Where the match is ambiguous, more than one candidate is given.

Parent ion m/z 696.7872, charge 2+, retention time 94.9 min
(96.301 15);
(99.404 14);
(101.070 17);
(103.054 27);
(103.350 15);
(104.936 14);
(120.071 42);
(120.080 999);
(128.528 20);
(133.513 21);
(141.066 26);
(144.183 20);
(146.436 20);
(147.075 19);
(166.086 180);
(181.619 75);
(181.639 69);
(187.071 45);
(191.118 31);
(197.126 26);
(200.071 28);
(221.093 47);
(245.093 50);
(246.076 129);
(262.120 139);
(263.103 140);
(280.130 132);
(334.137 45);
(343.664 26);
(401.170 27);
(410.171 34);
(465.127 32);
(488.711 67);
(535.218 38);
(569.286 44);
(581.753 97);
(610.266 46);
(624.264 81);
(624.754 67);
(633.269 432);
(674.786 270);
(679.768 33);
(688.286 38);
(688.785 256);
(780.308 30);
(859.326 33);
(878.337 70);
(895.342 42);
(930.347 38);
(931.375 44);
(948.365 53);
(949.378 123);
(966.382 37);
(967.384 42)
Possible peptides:
1. ADFGGSSDGTAFNF (0.99)
Modifications: none
Molecular formula: C61H81N15O23
Calculated monoisotopic mass: 1391.5630 Da
Precursor mass error: -2.2 ppm
Share of listed intensity explained: 43%
Bond coverage: 7 of 13
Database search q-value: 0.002
Neutral mass: 1391.560 Da
Residues the ladder does not order: A1-D2, G4-S6, S7-T10
What each peak is:
(96.301 15) (?);
(99.404 14) (?);
(101.070 17) (?);
(103.054 27) (?);
(103.350 15) (?);
(104.936 14) (?);
(120.071 42) (?);
(120.080 999) (imm(F));
(128.528 20) (?);
(133.513 21) (?);
(141.066 26) (?);
(144.183 20) (?);
(146.436 20) (?);
(147.075 19) (?);
(166.086 180) (y1);
(181.619 75) (?);
(181.639 69) (?);
(187.071 45) (b2);
(191.118 31) (?);
(197.126 26) (?);
(200.071 28) (?);
(221.093 47) (?);
(245.093 50) (?);
(246.076 129) (?);
(262.120 139) (y2-H2O);
(263.103 140) (y2-NH3);
(280.130 132) (y2);
(334.137 45) (b3);
(343.664 26) (?);
(401.170 27) (?);
(410.171 34) (y3-NH3);
(465.127 32) (?);
(488.711 67) (?);
(535.218 38) (b6);
(569.286 44) (?);
(581.753 97) (?);
(610.266 46) (?);
(624.264 81) (?);
(624.754 67) (?);
(633.269 432) (?);
(674.786 270) (?);
(679.768 33) (?);
(688.286 38) (?);
(688.785 256) (?);
(780.308 30) (?);
(859.326 33) (?);
(878.337 70) (?);
(895.342 42) (b10);
(930.347 38) (?);
(931.375 44) (?);
(948.365 53) (b11-H2O);
(949.378 123) (?);
(966.382 37) (b11);
(967.384 42) (b11+i)

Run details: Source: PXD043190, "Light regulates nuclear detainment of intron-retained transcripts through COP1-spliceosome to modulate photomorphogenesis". The sample was sourced from Arabidopsis thaliana. Sample conditions: genotype: DCS2 overexpression (YFP tag); treatment: immunoprecipitation bait DCS2 (YFP tag). The sample was digested using trypsin. Instrument used: Orbitrap Fusion. Fragmentation used: HCD.